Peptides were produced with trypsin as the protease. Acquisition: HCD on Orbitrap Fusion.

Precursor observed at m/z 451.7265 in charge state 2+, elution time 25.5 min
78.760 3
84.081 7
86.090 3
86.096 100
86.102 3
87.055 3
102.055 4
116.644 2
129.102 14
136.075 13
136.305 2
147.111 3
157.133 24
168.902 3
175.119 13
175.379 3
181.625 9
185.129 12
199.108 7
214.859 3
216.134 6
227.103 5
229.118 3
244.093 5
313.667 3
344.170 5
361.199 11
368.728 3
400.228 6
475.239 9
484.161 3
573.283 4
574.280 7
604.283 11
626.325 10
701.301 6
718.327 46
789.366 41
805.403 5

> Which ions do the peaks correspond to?
ion	m/z
imm L/I	86.096
imm N	87.055
imm E	102.055
a2	157.133
y1	175.119
b2	185.129
internal-NE	244.093
y2-NH3	344.170
y2	361.199
y3	475.239
y4	604.283
y5-NH3	701.301
y5	718.327
y6	789.366

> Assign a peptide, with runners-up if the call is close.
1. IANENWR	0.99

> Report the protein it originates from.
Protein ROOT HAIR DEFECTIVE 3 (RHD3, P93042), residues 301 to 307 (shared; other genes: 2).

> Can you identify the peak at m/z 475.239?
m/z 475.239: y3, the last 3 residues (NWR), charge 1+.

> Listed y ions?
y1, y2, y3, y4, y5 and y6.

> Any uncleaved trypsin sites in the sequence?
Count: 0.